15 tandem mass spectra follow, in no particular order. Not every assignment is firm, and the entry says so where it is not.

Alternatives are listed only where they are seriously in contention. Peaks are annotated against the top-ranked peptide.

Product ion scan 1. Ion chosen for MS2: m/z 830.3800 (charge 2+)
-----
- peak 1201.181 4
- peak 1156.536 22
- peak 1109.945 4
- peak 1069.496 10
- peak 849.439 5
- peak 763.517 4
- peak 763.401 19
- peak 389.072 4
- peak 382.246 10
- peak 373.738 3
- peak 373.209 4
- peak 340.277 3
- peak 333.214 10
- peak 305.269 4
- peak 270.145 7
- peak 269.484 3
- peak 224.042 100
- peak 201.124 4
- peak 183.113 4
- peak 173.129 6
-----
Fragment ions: 333.21 y3 +SVK, 1069.50 y9, 1156.54 y10 +S, 201.12 b2 +IS, 183.11 b2-18, 270.15 b3-18, 173.13 a2
Top hit: ISSSESGYDNC[+71.0371]ISVK
Assignment confidence: probable
Protein: D-3-phosphoglycerate dehydrogenase (serA, P35136)
Observed mass: 1658.745 Da

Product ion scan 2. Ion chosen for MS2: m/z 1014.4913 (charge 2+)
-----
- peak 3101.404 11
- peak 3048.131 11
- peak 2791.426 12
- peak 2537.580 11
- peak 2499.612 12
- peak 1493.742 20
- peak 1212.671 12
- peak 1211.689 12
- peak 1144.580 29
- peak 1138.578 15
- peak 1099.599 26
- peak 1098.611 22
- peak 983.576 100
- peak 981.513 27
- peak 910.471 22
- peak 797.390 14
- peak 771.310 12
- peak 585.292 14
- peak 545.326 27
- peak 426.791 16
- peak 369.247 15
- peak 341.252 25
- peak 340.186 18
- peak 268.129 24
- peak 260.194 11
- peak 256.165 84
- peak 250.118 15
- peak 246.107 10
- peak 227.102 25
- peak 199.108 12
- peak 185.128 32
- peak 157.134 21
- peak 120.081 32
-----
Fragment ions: 797.39 y7, 910.47 y8 +L, 981.51 y9 +A, 1144.58 y10 +Y, 771.31 b8, 120.08 immonium F
Top hit: [Gln->pyro-Glu]-QVSGESEALYALSFSGMIR
Assignment confidence: probable
Formula: C89H138N22O30S
Mass error: +0.5 ppm
Protein: Surfactin synthase subunit 2 (srfAB, Q04747)
Observed mass: 2026.968 Da
Order not shown by the fragments: Q1-A8, S13-R19

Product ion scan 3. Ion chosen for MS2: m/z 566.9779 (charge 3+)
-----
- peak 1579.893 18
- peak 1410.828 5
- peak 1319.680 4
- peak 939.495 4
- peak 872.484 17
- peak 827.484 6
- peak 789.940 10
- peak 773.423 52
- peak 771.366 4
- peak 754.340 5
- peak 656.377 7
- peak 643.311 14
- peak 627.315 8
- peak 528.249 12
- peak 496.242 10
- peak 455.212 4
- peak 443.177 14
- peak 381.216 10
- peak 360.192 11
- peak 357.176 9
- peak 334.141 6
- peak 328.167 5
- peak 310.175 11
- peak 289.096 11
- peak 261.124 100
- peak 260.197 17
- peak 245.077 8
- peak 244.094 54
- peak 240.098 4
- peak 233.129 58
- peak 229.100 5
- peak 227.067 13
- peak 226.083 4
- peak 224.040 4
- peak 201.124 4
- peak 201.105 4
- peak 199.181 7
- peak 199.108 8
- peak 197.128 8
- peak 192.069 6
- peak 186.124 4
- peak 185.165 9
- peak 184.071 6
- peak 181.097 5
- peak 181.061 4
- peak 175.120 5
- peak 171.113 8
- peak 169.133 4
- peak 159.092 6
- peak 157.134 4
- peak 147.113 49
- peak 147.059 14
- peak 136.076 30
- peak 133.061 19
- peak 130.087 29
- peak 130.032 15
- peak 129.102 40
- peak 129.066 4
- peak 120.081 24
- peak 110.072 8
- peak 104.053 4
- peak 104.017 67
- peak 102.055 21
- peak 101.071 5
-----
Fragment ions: 147.11 y1 +K, 260.20 y2 +I, 827.48 y7, 656.38 y11^2, 1410.83 y12 +V, 289.10 b2 +C[+71.0371]N, 129.10 y1-18, 130.09 y1-17, 147.06 a1, 102.06 immonium E
Top hit: C[+71.0371]NVTNRLPVEEIIK
Assignment confidence: probable
Protein: Uncharacterized protein YtfP (ytfP, Q795R8)
Observed mass: 1697.912 Da

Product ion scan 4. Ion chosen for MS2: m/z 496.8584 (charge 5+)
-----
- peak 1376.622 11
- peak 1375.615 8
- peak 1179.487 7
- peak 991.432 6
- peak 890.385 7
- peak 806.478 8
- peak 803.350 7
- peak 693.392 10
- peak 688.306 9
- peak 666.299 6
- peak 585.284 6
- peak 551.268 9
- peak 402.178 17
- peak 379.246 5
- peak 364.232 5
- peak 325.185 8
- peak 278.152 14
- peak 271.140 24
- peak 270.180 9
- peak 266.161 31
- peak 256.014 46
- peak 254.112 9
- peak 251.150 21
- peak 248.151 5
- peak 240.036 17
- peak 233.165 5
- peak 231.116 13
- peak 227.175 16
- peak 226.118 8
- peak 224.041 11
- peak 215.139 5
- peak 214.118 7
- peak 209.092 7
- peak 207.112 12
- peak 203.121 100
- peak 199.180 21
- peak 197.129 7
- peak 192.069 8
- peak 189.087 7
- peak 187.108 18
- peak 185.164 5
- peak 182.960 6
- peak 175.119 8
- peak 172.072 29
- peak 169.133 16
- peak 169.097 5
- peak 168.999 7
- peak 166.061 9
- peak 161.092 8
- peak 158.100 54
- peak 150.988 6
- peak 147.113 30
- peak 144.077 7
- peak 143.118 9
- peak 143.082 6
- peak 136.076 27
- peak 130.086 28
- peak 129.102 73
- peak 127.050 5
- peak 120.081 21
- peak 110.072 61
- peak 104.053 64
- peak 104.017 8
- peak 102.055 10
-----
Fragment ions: 147.11 y1 +K, 278.15 y2 +M, 551.27 y4 +C[+71.0371]V, 666.30 y5 +D, 803.35 y6 +H, 890.39 y7 +S, 991.43 y8 +T, 1179.49 y10 +GM, 1375.62 y12 +PV, 688.31 y12^2, 585.28 y15^3 +LHK, 231.12 b2 +MV, 402.18 b4 +NG, 129.10 y1-18, 130.09 y1-17, 203.12 a2, 270.18 GVL internal, 271.14 VNG internal, 364.23 LLH internal, 379.25 LHK internal, 104.05 immonium M, 110.07 immonium H, 1376.62 y12+i
Top hit: MVNGVLLLHKPVGMTSHDC[+71.0371]VMK
Assignment confidence: probable
Protein: tRNA pseudouridine synthase B (truB, P32732)
Observed mass: 2479.256 Da

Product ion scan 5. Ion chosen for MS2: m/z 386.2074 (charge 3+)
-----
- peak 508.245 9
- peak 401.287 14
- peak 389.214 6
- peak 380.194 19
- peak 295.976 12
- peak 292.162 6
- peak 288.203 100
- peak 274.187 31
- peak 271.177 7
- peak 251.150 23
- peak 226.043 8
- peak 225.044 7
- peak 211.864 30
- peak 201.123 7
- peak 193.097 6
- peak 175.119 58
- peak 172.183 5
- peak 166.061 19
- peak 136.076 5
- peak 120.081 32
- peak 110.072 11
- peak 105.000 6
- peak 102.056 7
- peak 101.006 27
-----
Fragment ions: 175.12 y1 +R, 288.20 y2 +I, 401.29 y3 +I, 389.21 y6^2 +FND, 251.15 b2 +IH, 380.19 b3 +E, 271.18 y2-17, 102.06 immonium E, 110.07 immonium H, 120.08 immonium F
Top hit: IHEFNDIIR
Assignment confidence: confident
Formula: C52H81N15O15
Mass error: -2.8 ppm
Protein: Uncharacterized protein YrhF (yrhF, O05398)
Observed mass: 1155.600 Da
Order not shown by the fragments: I1-H2, F4-D6

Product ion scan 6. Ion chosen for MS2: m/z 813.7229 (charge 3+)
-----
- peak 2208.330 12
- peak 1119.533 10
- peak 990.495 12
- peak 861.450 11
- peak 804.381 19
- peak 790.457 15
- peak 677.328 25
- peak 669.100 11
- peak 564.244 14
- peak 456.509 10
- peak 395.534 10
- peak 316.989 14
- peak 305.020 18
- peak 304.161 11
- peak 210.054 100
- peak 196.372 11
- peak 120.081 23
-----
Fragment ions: 304.16 y2 +ER, 564.24 y4 +ME, 677.33 y5 +L, 861.45 y7 +AL, 990.50 y8 +E, 1119.53 y9 +E, 804.38 b7
Top hit: TAGC[+71.0371]C[+71.0371]LIGTASTVEEALLMEER
Assignment confidence: probable
Protein: Probable nitronate monooxygenase (yrpB, O05413)
Observed mass: 2438.147 Da

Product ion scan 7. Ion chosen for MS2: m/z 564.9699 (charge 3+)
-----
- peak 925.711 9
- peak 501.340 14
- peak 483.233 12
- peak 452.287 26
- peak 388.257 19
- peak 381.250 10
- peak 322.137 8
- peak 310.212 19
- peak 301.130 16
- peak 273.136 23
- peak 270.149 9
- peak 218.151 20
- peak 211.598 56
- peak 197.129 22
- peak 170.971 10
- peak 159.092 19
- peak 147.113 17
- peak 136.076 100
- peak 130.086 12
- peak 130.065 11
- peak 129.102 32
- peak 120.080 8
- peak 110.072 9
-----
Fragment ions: 147.11 y1 +K, 218.15 y2 +A, 388.26 y4 +GI, 501.34 y5 +L, 301.13 b2 +NW, 129.10 y1-18, 130.09 y1-17, 483.23 b4-18, 273.14 a2, 136.08 immonium Y, 159.09 immonium W
Top hit: NWSLQYTADLLGIAK
Assignment confidence: probable
Formula: C78H121N19O23
Mass error: -0.2 ppm
Protein: HTH-type transcriptional regulator AnsR (ansR, Q07683)
Observed mass: 1691.888 Da
Order not shown by the fragments: N1-W2, S3-L10, G12-I13

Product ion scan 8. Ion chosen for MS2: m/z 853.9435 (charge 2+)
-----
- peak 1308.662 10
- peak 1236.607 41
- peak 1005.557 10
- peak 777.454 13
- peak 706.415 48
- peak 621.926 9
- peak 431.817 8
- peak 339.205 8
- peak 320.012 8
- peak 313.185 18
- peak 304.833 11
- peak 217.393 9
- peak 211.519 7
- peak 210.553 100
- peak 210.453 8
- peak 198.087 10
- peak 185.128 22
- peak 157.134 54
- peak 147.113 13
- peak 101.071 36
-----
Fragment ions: 147.11 y1 +K, 706.42 y6, 777.45 y7 +A, 1005.56 y9 +EV, 1236.61 y11 +GC[+71.0371], 185.13 b2 +AI, 313.19 b3 +Q, 157.13 a2, 101.07 immonium Q
Top hit: AIQSAGC[+71.0371]EVAPYSIVK
Assignment confidence: probable
Protein: N5-carboxyaminoimidazole ribonucleotide synthase (purK, P12045)
Observed mass: 1705.872 Da

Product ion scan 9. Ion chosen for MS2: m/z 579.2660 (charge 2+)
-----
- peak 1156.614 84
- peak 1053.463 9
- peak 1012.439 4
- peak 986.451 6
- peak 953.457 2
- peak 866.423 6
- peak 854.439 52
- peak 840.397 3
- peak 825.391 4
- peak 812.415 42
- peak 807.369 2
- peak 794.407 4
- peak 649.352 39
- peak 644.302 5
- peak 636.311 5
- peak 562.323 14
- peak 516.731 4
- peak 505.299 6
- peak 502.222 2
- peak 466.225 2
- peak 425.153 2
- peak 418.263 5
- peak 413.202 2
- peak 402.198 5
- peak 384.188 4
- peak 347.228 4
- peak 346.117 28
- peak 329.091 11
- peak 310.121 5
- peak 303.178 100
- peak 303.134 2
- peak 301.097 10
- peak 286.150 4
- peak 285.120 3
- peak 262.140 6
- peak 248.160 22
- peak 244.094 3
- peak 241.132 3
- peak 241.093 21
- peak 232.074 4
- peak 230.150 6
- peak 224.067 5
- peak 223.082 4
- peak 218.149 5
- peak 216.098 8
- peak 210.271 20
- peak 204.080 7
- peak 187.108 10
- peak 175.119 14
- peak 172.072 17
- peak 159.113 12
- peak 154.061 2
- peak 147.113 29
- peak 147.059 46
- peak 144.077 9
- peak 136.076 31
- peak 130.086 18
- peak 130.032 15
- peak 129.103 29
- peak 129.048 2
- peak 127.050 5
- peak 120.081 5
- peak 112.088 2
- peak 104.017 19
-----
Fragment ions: 147.11 y1 +K, 248.16 y2 +T, 347.23 y3 +V, 418.26 y4 +A, 505.30 y5 +S, 562.32 y6 +G, 649.35 y7 +S, 812.42 y8 +Y, 172.07 b2 +NG, 346.12 b3 +C[+71.0371], 129.10 y1-18, 130.09 y1-17, 230.15 y2-18, 794.41 y8-18, 154.06 b2-18, 329.09 b3-17, 144.08 a2, 216.10 GSA internal, 136.08 immonium Y
Top hit: NGC[+71.0371]YSGSAVTK
Assignment confidence: probable
Protein: Sucrose-6-phosphate hydrolase (sacA, P07819)
Observed mass: 1156.517 Da

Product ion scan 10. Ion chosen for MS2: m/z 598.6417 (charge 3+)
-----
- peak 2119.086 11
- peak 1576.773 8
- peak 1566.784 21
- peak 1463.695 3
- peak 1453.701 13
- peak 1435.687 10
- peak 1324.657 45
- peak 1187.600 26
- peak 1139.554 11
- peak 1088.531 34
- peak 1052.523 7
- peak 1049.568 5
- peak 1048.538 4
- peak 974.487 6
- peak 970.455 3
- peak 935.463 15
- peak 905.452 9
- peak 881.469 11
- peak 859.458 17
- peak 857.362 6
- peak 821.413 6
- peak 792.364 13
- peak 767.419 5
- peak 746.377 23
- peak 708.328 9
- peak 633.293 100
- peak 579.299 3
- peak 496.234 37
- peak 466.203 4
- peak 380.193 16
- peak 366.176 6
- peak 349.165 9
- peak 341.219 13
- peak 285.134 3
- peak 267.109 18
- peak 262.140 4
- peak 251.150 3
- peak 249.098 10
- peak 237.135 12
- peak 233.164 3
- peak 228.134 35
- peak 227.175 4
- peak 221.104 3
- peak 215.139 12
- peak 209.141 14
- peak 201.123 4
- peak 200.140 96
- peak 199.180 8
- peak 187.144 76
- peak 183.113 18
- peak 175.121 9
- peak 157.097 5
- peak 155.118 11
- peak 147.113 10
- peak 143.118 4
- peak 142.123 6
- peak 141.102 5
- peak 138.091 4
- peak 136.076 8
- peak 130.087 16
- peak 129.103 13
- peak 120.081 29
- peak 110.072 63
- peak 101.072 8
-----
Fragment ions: 175.12 y1 +R, 349.17 y2 +C[+71.0371], 496.23 y3 +F, 633.29 y4 +H, 746.38 y5 +I, 859.46 y6 +L, 974.49 y7 +D, 1088.53 y8 +N, 1187.60 y9 +V, 1324.66 y10 +H, 1453.70 y11 +E, 1566.78 y12 +L, 228.13 b2 +NL, 341.22 b3 +L, 935.46 b8, 1048.54 b9 +L, 1435.69 y11-18, 200.14 a2, 199.18 LL-28 internal, 209.14 HV-28 internal, 227.18 LL internal, 237.14 HV internal, 249.10 EH-18 internal, 251.15 IH internal, 267.11 EH internal, 285.13 HF internal, 366.18 EHV internal, 380.19 LEH internal, 466.20 HVND internal, 110.07 immonium H, 120.08 immonium F
Top hit: NLLEHVNDLIHFC[+71.0371]R
Assignment confidence: probable
Protein: Uncharacterized HTH-type transcriptional regulator YdhC (ydhC, O05494)
Observed mass: 1792.903 Da

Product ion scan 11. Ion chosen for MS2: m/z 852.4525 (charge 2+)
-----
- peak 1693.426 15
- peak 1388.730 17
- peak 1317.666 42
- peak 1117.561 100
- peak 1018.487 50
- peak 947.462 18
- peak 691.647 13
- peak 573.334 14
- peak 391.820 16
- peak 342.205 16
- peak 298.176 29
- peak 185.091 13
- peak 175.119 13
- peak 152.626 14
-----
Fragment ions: 175.12 y1 +R, 573.33 y5, 947.46 y8 +NEM, 1018.49 y9 +A, 1117.56 y10 +V, 1317.67 y12 +SI, 1388.73 y13 +A, 185.09 b2-18, 298.18 b3-18, 342.21 VEL internal
Top hit: TTLASIVANEMGVELR
Assignment confidence: probable
Formula: C72H126N20O25S
Mass error: -1.1 ppm
Protein: Holliday junction branch migration complex subunit RuvB (ruvB, O32055)
Observed mass: 1702.890 Da
Order not shown by the fragments: T1-L3, S5-I6, N9-M11, G12-L15

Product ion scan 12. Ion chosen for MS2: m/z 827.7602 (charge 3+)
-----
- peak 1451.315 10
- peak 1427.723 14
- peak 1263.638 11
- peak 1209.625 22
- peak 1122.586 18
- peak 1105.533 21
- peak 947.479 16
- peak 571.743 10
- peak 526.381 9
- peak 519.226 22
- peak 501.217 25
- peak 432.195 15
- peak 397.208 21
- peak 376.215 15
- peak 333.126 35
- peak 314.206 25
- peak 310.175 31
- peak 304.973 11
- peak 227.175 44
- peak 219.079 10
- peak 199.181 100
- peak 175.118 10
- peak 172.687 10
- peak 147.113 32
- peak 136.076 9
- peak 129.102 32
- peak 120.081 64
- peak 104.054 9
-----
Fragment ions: 147.11 y1 +K, 376.22 y4 +SAA, 947.48 y9, 1105.53 y11 +GT, 1263.64 b12, 129.10 y1-18, 104.05 immonium M, 120.08 immonium F
Top hit: KGDFM[Oxidation]GILNGTIIGTSENQLSAAK
Assignment confidence: possible
Observed mass: 2480.259 Da

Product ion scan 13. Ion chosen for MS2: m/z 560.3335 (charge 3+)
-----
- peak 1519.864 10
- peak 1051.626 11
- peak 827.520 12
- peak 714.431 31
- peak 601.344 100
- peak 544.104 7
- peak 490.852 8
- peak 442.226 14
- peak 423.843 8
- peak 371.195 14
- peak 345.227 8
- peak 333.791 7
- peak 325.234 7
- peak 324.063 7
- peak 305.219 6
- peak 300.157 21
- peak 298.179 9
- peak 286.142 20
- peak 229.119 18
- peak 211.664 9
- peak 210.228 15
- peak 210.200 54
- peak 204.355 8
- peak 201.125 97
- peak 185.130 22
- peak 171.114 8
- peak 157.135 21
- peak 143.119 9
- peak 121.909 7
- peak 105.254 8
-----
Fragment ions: 345.23 y3 +IGR, 601.34 y6 +GQA, 714.43 y7 +L, 827.52 y8 +L, 185.13 b2 +LA, 300.16 b3 +D, 157.14 a2, 298.18 PSI internal, 371.20 ADIA internal
Top hit: LADIAAPSILLGQAIGR
Assignment confidence: probable
Formula: C75H131N21O22
Mass error: +0.5 ppm
Protein: Phosphatidylglycerol--prolipoprotein diacylglyceryl transferase (lgt, O34752)
Observed mass: 1677.979 Da
Order not shown by the fragments: L1-A2, I4-I9, G12-A14, I15-R17

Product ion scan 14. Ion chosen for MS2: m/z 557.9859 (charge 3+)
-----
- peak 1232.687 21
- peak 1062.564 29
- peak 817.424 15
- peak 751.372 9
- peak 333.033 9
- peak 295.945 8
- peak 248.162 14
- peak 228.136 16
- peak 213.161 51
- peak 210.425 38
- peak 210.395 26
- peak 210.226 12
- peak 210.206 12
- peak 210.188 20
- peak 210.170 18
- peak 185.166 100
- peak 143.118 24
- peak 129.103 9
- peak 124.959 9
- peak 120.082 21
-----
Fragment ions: 248.16 y2 +TK, 1062.56 y10, 1232.69 y12 +GI, 213.16 b2 +VI, 129.10 y1-18, 185.17 a2, 228.14 VQ internal, 120.08 immonium F
Top hit: VIVQGITGSTALFHTK
Assignment confidence: probable
Formula: C76H126N20O22
Mass error: +0.2 ppm
Protein: Succinate--CoA ligase [ADP-forming] subunit alpha (sucD, P80865)
Observed mass: 1670.936 Da
Order not shown by the fragments: V1-I2, V3-Q4, G5-I6, T7-H14, T15-K16

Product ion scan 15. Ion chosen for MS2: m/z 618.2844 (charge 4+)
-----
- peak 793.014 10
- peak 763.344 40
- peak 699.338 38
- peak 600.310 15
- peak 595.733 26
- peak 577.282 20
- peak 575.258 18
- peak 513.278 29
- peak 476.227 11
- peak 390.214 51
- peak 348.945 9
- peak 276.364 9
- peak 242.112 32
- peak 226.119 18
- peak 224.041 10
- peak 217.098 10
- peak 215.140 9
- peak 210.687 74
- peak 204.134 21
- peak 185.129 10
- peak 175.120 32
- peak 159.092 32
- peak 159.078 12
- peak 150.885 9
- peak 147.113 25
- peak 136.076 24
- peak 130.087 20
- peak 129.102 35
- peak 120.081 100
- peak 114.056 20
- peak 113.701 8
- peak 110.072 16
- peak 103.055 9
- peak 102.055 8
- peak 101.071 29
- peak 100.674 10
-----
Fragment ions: 175.12 y1 +R, 476.23 y4 +GPM[Oxidation], 577.28 y5 +T, 763.34 y7 +GE, 575.26 b8^2, 513.28 y5-64, 101.07 immonium Q, 102.06 immonium E, 110.07 immonium H, 120.08 immonium F, 136.08 immonium Y
Top hit: RFM[Oxidation]HHYNFPQFSVGETGPM[Oxidation]R
Assignment confidence: probable
Formula: C110H156N32O30S2
Mass error: -0.9 ppm
Protein: Polyribonucleotide nucleotidyltransferase (pnp, P50849)
Observed mass: 2469.108 Da
Order not shown by the fragments: R1-F8, P9-V13, G14-E15, G17-M19

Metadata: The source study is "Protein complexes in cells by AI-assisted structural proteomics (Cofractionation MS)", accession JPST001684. Source organism: Bacillus subtilis subsp. subtilis str. 168. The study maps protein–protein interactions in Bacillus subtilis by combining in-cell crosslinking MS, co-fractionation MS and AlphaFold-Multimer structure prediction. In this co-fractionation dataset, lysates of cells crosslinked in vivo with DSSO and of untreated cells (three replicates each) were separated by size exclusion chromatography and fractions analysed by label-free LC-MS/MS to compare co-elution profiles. Digest: trypsin. Spectrometer: Q Exactive.